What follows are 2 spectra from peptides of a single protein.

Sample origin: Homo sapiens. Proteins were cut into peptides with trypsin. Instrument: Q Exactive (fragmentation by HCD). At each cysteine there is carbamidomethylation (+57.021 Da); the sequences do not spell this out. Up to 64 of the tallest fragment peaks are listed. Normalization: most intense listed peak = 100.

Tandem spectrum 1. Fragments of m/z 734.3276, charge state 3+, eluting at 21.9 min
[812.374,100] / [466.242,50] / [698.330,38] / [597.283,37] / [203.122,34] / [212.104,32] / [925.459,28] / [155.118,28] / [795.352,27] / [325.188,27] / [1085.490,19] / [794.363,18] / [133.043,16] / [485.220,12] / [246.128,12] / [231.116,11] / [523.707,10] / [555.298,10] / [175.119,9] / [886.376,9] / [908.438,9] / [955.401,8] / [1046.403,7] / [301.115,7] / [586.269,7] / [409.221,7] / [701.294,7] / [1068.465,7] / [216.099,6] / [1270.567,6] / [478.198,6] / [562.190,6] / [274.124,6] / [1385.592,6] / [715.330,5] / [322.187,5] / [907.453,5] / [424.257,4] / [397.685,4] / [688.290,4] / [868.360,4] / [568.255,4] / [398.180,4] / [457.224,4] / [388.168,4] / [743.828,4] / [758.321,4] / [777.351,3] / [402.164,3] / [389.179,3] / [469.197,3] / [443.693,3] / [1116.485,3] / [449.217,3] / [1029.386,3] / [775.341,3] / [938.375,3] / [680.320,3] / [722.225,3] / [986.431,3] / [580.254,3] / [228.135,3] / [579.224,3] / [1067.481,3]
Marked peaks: 175.12 (y1) | 322.19 (y2) | 409.22 (y3) | 466.24 (y4) | 597.28 (y5) | 698.33 (y6) | 812.37 (y7) | 925.46 (y8) | 1085.49 (y9) | 1270.57 (y11) | 1385.59 (y12) | 743.83 (y13 2+) | 231.12 (b2) | 555.30 (b5) | 715.33 (b6) | 1116.49 (b10) | 449.22 (y4-NH3) | 580.25 (y5-NH3) | 680.32 (y6-H2O) | 794.36 (y7-H2O) | 795.35 (y7-NH3) | 397.69 (y7-H2O 2+) | 398.18 (y7-NH3 2+) | 907.45 (y8-H2O) | 908.44 (y8-NH3) | 1067.48 (y9-H2O) | 1068.47 (y9-NH3) | 203.12 (a2) | 212.10 (internal PN) | 216.10 (internal NT) | 228.14 (internal NL) | 246.13 (internal LC-CO) | 274.12 (internal LC) | 301.12 (internal N[Deamidated]GQ) | 325.19 (internal PNL) | 388.17 (internal NLC) | 402.16 (internal TN[Deamidated]GQ) | 485.22 (internal PNLC) | 586.27 (internal PNLCT) | 701.29 (internal PNLCTN[Deamidated]) | 133.04 (immonium C(cam))
Peptide: VMPNLCTN[Deamidated]GQCINTMGSFR (very high, 98%)

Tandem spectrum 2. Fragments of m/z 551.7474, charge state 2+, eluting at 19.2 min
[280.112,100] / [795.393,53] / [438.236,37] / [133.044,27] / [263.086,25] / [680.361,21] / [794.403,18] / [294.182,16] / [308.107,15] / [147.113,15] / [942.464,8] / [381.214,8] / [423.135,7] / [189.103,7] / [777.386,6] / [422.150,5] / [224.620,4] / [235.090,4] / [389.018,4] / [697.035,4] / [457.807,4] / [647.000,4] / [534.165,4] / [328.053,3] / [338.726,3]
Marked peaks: 147.11 (y1) | 294.18 (y2) | 381.21 (y3) | 438.24 (y4) | 680.36 (y6) | 795.39 (y7) | 942.46 (y8) | 308.11 (b2) | 423.14 (b3) | 777.39 (y7-H2O) | 534.17 (b4-H2O) | 133.04 (a1) | 280.11 (a2)
Peptide: CFN[Deamidated]EIGSFK (very high, 99%)

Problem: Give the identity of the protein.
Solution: Fibrillin-2 (FBN2, P35556).